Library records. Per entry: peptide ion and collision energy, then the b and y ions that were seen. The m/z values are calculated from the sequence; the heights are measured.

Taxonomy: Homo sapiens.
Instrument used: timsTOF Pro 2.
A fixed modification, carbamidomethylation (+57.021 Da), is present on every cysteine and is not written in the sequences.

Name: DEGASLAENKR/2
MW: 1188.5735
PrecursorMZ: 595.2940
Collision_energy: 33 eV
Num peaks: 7
302.098 579 b3
546.299 566 y4
617.337 999 y5
730.421 593 y6
817.453 693 y7
888.490 726 y8
945.511 566 y9

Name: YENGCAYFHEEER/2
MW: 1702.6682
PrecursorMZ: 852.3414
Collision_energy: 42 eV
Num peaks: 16
293.113 496 b2
304.162 999 y2
407.156 447 b3
433.204 77 y3
562.247 622 y4
624.208 852 b5
695.245 880 b6
699.306 915 y5
846.374 699 y6
1009.437 335 y7
1080.474 412 y8
1142.436 650 b9
1240.505 496 y9
1297.527 587 y10
1400.521 363 b11
1411.570 335 y11

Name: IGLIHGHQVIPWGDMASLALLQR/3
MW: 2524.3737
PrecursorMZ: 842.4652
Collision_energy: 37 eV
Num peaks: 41
284.197 144 b3
303.178 93 y2
397.281 142 b4
416.262 93 y3
428.743 377 b8^2
478.277 719 b9^2
501.792 331 y9^2
529.346 128 y4
534.340 70 b5
534.819 770 b10^2
583.346 221 b11^2
591.361 159 b6
600.383 519 y5
676.385 172 b12^2
680.856 198 y12^2
704.896 111 b13^2
713.467 558 y6
728.420 246 b7
729.382 999 y13^2
762.410 198 b14^2
785.924 258 y14^2
800.499 438 y7
827.930 299 b15^2
856.479 241 b8
863.448 213 b16^2
871.536 283 y8
906.964 241 b17^2
955.547 396 b9
963.506 133 b18^2
996.528 221 y18^2
999.025 150 b19^2
1002.576 111 y9
1055.567 119 b20^2
1065.057 84 y19^2
1068.631 849 b10
1117.603 67 y10
1174.625 198 y11
1176.138 43 b22^2
1360.704 130 y12
1457.757 51 y13
1523.812 60 b14

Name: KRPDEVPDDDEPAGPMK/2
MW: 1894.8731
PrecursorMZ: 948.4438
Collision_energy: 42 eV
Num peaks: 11
432.228 548 y4
600.317 445 y6
626.326 999 b5
729.360 432 y7
844.387 342 y8
937.474 71 b8
959.414 387 y9
1052.501 393 b9
1167.528 528 b10
1171.494 155 y11
1296.570 406 b11

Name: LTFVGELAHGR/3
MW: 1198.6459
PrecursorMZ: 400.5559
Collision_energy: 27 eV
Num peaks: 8
369.199 999 y3
370.196 191 y7^2
419.730 463 y8^2
440.236 854 y4
553.320 944 y5
682.363 754 y6
739.385 645 y7
838.453 599 y8

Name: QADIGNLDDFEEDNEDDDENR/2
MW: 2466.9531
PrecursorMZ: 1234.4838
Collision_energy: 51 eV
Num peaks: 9
418.204 802 y3
428.214 999 b4
599.278 636 b6
648.258 870 y5
712.362 674 b7
763.285 462 y6
827.389 590 b8
892.328 288 y7
1006.371 530 y8

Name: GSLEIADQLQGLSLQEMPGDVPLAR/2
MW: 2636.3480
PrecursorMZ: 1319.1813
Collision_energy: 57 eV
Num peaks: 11
456.293 799 y4
500.271 999 b5
555.361 508 y5
571.309 441 b6
814.394 158 b8
824.462 758 y8
927.478 966 b9
1055.537 558 b10
1212.604 549 y11
1225.642 558 b12
1412.720 75 y13

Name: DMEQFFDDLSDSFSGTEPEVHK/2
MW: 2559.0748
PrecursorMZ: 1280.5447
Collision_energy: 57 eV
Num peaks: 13
383.240 777 y3
504.176 404 b4
609.336 650 y5
651.244 642 b5
738.378 71 y6
798.313 404 b6
896.447 611 y8
983.479 79 y9
1028.367 999 b8
1141.451 341 b9
1217.580 428 y11
1532.723 531 y14
1647.750 380 y15

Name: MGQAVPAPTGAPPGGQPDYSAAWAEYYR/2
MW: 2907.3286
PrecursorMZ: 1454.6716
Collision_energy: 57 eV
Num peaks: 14
388.165 867 b4
487.233 346 b5
584.286 549 b6
630.288 241 y4
655.323 505 b7
701.325 999 y5
853.424 241 b9
887.405 406 y6
910.445 423 b10
958.442 445 y7
981.482 49 b11
1116.511 280 y9
1279.574 263 y10
1491.654 346 y12

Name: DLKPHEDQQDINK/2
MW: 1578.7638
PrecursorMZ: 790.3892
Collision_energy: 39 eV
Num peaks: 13
357.213 530 b3
489.267 780 y4
591.325 824 b5
617.325 519 y5
720.367 480 b6
745.384 224 y6
860.411 584 y7
963.453 382 b8
989.453 355 y8
1091.512 513 b9
1126.512 546 y9
1206.539 322 b10
1223.565 999 y10

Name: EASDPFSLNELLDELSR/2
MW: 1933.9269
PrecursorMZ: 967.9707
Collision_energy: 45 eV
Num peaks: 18
375.235 602 y3
403.146 432 b4
500.199 822 b5
504.278 879 y4
619.305 957 y5
647.267 872 b6
732.389 971 y6
734.299 999 b7
845.473 198 y7
847.383 460 b8
961.426 942 b9
974.515 411 y8
1088.558 312 y9
1201.642 602 y10
1203.553 439 b11
1288.674 305 y11
1316.637 581 b12
1532.796 517 y13